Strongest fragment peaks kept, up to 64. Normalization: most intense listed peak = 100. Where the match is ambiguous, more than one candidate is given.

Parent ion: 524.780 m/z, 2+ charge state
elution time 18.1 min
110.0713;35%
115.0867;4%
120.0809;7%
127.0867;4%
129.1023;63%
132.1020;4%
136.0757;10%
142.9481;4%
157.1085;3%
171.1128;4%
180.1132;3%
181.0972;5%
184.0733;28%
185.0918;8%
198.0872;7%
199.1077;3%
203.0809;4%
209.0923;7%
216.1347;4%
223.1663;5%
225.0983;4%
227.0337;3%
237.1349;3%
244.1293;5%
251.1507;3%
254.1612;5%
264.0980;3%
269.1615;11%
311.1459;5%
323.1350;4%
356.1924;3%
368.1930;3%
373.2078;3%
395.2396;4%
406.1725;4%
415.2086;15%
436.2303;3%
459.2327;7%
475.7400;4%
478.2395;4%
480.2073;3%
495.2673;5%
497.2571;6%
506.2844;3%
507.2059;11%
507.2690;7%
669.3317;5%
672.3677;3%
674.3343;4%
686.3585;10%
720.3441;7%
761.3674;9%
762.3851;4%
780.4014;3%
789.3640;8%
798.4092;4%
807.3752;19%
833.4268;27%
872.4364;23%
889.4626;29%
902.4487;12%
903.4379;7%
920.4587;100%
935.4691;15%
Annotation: 132.1020 [y1 +L] | 269.1615 [y2 +H] | 356.1924 [y3 +S] | 686.3585 [y6 +SRS] | 833.4268 [y7 +F] | 920.4587 [y8 +S] | 216.1347 [b2 +KS] | 780.4014 [b7] | 459.2327 [b8 2+ +H] | 251.1507 [y2-H2O] | 669.3317 [y6-NH3] | 902.4487 [y8-H2O] | 903.4379 [y8-NH3] | 199.1077 [b2-NH3] | 762.3851 [b7-H2O] | 478.2395 [internal SFSR] | 110.0713 [H immonium] | 120.0809 [F immonium]
Putative peptide: KSFSRSSHL
Probability correct: 0.99
Elemental formula: C45H73N15O14 | Observed mass: 1047.545 Da

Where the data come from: The origin of the sample is Homo sapiens. Recorded for this sample: material: lung tumor tissue; clinical group: non-small cell lung carcinoma; extract: MHC class I immunoprecipitation (W6/32), eluted peptides. The spectra come from peptides that were not subjected to protease digestion. Data acquired on orbitrap.